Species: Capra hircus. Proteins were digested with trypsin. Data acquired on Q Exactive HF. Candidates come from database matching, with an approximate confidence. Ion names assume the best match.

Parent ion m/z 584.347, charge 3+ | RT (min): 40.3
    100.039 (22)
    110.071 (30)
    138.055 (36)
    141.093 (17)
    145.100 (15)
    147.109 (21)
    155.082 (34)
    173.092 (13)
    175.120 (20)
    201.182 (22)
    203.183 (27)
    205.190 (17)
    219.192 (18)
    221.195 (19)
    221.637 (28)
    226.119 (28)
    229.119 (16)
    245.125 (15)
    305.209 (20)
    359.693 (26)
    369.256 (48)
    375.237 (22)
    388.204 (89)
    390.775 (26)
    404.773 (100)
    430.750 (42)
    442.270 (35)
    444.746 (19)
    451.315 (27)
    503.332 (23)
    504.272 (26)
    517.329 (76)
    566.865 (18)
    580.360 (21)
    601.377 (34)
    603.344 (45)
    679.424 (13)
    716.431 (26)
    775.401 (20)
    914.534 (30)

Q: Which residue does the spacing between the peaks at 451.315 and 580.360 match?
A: It works out to 129.045, which fits glutamate (E) (residue mass 129.043).

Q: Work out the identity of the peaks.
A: y1 +K[+304.2054] = 451.315, y2 +E = 580.360, y3 +V = 679.424, y7²⁺ = 517.329, b1 +[+304.2054]-H = 442.270, b1²⁺ = 221.637, b3²⁺ +FE = 359.693, b4 +G = 775.401, b4²⁺ = 388.204, b5²⁺ +I = 444.746, Imm-H = 110.071, whole tag = 305.209

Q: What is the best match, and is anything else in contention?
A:
- [+304.2054]-HFEGIALVEK[+304.2054]	99%

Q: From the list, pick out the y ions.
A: y1, y2, y3 and y7.

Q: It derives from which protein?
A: NADP-dependent oxidoreductase domain-containing protein (LOC106503221, A0A452FEU7), residues 273 to 282; the same sequence is also encoded elsewhere (other genes: 3).

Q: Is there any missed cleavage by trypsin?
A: No missed cleavages.